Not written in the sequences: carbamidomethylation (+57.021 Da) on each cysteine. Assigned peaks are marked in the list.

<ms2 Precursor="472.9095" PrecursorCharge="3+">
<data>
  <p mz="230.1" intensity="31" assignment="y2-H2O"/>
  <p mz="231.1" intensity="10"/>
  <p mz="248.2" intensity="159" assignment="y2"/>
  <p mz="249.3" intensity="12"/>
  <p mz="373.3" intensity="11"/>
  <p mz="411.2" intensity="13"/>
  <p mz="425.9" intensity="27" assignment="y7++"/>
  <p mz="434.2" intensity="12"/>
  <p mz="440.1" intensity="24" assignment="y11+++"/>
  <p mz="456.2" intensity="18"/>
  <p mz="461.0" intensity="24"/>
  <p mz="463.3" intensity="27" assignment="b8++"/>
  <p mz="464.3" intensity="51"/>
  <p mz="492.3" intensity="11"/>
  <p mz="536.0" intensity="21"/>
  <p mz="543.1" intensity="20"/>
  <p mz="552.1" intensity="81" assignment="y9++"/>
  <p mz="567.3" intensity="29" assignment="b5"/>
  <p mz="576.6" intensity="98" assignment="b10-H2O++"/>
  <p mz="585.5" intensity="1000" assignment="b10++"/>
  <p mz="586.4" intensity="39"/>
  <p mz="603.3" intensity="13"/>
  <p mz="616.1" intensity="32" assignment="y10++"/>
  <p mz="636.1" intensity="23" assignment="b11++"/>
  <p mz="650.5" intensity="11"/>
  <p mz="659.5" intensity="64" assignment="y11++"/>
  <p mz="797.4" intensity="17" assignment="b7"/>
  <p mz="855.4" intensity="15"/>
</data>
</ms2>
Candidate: VSKHDMVKEDTK, probability 99%
Modified residues: none; Molecular formula: C59H101N17O21S; Calculated mass: 1415.7079 Da; Precursor error: -0.8 ppm; Matched intensity: 85%; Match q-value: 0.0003; Measured neutral mass: 1415.707 Da; Residues the ladder does not order: H4-D5, M6-V7, E9-D10

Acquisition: Source species: Oryza sativa. Tryptic digests of cultured rice cell proteins, optionally fractionated by SCX or IEF; nanoLC-MS/MS on an LTQ Orbitrap hybrid ion trap-orbitrap. Experimental condition: material: undifferentiated cultured cells; extract: tryptic digest. The sample was digested using trypsin. Mass spectrometer: LTQ Orbitrap. MS2 resolution: low (0.5 m/z tolerance).